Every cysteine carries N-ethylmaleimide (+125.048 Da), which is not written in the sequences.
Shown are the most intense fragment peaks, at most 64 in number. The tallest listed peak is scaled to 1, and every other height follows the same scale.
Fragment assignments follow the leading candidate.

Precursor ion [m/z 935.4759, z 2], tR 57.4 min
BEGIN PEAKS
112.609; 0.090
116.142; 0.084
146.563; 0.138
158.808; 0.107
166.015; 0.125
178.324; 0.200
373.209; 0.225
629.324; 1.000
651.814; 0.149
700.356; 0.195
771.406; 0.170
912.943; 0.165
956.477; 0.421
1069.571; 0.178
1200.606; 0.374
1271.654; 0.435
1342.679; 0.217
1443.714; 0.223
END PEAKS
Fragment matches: 629.324 is y5+, 700.356 is y6+ +A, 771.406 is y7+ +A, 956.477 is y9+ +AN, 1069.571 is y10+ +L, 1200.606 is y11+ +M, 1271.654 is y12+ +A, 1342.679 is y13+ +A, 1443.714 is y14+ +T
Matches:
1) AQGGLTAAMLANAAPQEQK (0.99)
Calculated mass: 1868.9414 Da
Backbone bonds with an ion: 9 of 18
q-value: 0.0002
Neutral mass: 1868.937 Da

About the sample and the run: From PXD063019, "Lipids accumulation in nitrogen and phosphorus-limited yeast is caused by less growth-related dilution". Organisms in this study: Yarrowia lipolytica and Rhodotorula toruloides. Experimental condition: strain: IFO0880; material: cells; method: label-free data-dependent acquisition, Orbitrap Fusion Lumos. Proteins were cut into peptides with trypsin. Acquired with HCD fragmentation.